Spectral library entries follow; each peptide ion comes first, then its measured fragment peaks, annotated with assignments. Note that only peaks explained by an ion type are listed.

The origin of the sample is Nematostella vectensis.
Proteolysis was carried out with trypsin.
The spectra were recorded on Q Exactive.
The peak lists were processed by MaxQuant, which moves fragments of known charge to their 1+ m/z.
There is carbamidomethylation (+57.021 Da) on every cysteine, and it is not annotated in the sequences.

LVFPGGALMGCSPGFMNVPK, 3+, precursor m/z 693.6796
-----
147.113|14 (y_1)
185.165|39 (a_2)
212.103|9 (internal PGG)
213.160|34 (b_2)
226.155|10 (y_2-H2O)
244.166|46 (y_2)
283.140|19 (internal PGGA)
299.172|6 (internal GGAL)
302.151|7 (internal FPG)
396.225|15 (internal PGGAL)
547.233|8 (internal PGFMN)
588.317|9 (y_5)
642.361|9 (b_7)
646.300|19 (internal PGFMNV)
735.383|9 (y_6)
755.448|13 (b_8)
792.409|15 (y_7)
889.461|100 (y_8)
976.487|9 (y_9)
1193.537|6 (y_11)
-----
How sure: 99%

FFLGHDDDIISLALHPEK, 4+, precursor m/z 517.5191
-----
147.113|15 (y_1)
173.129|36 (internal IS-CO)
199.108|4 (internal PE-CO)
201.124|24 (internal IS)
227.104|10 (internal PE)
235.119|12 (internal HP)
251.151|10 (internal LH)
255.634|5 (y_4 2+)
267.149|97 (a_2)
272.161|11 (internal SLA)
295.145|22 (b_2)
308.170|5 (internal LGH)
322.187|31 (internal ALH)
347.697|6 (y_6 2+)
355.196|11 (y_3-H2O)
373.208|77 (y_3)
404.239|4 (y_7 2+)
435.272|5 (internal LALH)
447.755|6 (y_8 2+)
483.146|6 (internal HDDD)
492.257|22 (y_4-H2O)
510.265|27 (y_4)
623.353|27 (y_5)
694.390|86 (y_6)
807.472|38 (y_7)
894.503|100 (y_8)
947.385|30 (b_8)
1007.589|12 (y_9)
1060.473|28 (b_9)
-----
How sure: 99%